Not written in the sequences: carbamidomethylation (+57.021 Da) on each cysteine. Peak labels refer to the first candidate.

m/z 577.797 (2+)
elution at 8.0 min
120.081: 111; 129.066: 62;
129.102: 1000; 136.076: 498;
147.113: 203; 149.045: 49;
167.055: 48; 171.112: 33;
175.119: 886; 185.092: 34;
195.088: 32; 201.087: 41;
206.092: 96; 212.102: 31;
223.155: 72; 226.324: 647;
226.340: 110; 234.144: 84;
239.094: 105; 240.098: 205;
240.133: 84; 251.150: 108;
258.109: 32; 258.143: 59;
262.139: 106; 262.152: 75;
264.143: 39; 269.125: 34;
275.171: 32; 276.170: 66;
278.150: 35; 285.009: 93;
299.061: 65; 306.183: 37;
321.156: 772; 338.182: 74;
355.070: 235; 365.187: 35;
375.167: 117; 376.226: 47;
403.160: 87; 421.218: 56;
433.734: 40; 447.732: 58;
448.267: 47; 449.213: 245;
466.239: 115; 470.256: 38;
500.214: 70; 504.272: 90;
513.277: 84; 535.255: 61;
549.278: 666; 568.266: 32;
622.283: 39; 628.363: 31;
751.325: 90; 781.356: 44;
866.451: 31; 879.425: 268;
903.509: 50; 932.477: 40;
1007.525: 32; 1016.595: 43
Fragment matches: 147.113: y1 +K, 234.144: y2 +S, 365.187: y3 +M, 622.283: y5 +EQ, 751.325: y6 +E, 879.425: y7 +K, 1007.525: y8 +K, 504.272: y8++, 276.170: b2 +FK, 129.102: y1-H2O, 120.081: immonium F
Sequence: FKKEEQMSK (good)
Modified residues: none; Elemental formula: C50H83N13O16S; Matched intensity: 23%; Cleavages seen: 7 of 8; Protein match: Acyl-coenzyme A thioesterase THEM4 (Them4, Q566R0); Position in protein: 90-98; Order not fixed by the main ion series: E5-Q6

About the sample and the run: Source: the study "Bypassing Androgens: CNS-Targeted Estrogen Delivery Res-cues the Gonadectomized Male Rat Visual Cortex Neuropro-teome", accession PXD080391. The sample was sourced from Rattus norvegicus. Recorded for this sample: strain: Brown Norway; material: visual cortex. Protease for the digest: trypsin. For these measurements the instrument was Orbitrap Exploris 480.